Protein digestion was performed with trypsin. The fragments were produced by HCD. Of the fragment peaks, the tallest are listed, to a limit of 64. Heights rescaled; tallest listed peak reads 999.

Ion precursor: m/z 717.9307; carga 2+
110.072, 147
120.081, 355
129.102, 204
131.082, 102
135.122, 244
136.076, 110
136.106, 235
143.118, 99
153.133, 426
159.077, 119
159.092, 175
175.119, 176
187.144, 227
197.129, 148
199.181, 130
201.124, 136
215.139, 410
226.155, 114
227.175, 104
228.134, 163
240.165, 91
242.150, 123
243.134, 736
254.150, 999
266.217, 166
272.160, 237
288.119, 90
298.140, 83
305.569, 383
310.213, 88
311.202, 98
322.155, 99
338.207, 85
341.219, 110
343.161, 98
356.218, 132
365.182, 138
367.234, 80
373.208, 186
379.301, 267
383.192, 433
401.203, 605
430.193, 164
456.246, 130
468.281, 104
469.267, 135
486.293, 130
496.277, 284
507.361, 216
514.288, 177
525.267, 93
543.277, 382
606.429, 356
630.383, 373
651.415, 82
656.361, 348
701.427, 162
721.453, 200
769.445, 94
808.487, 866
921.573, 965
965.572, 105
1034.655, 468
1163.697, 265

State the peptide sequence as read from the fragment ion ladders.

Given a precursor m/z of 717.9307 and a charge of 2+, the neutral mass equals 1433.847 Da.

The y series goes from the C-terminus, and its starting value is water plus a proton (19.018):
y1 153.133: +134.115 = K(+6.02)
y2 266.217: +113.084 = L/I
y3 379.301: +113.084 = L/I
y4 507.361: +128.060 = Q
y5 606.429: +99.068 = V
y6 721.453: +115.024 = D
y7 808.487: +87.034 = S
y8 921.573: +113.086 = L/I
y9 1034.655: +113.082 = L/I
y10 1163.697: +129.042 = E
Final y -> MH+: 271.16 = an unread stretch

Reading the b ions from the N-terminus, with a proton (1.007) as the start:
b2 159.077: +158.070 = a gap consistent with A + S, or G + T
b3 272.160: +113.083 = L/I
b4 401.203: +129.043 = E
b5 514.288: +113.085 = L/I

These steps get as far as [158.070 Da]LELLSDVQLLK[+6.0201], leaving the gaps open. L is written for L/I.

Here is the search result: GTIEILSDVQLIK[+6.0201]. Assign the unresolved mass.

Gap 158.070 -> GT (158.069)
Calculated mass 1433.844 Da; observed 1433.847 Da.

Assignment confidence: high, 99%
Annotation: 153.133: y1, 266.217: y2, 379.301: y3, 507.361: y4, 606.429: y5, 721.453: y6, 808.487: y7, 921.573: y8, 1034.655: y9, 1163.697: y10, 159.077: b2, 272.160: b3, 401.203: b4, 514.288: b5, 135.122: y1-H2O, 136.106: y1-NH3, 630.383: y11-NH3^2, 254.150: b3-H2O, 383.192: b4-H2O, 496.277: b5-H2O, 131.082: a2, 373.208: a4, 486.293: a5, 187.144: internal TI-CO, 197.129: internal TI-H2O, 199.181: internal IL-CO, 201.124: internal LS, 215.139: internal TI, 227.175: internal IL, 228.134: internal VQ, 242.150: internal QL, 243.134: internal IE, 338.207: internal IEI-H2O, 341.219: internal VQL, 343.161: internal DVQ, 356.218: internal IEI, 430.193: internal SDVQ, 456.246: internal DVQL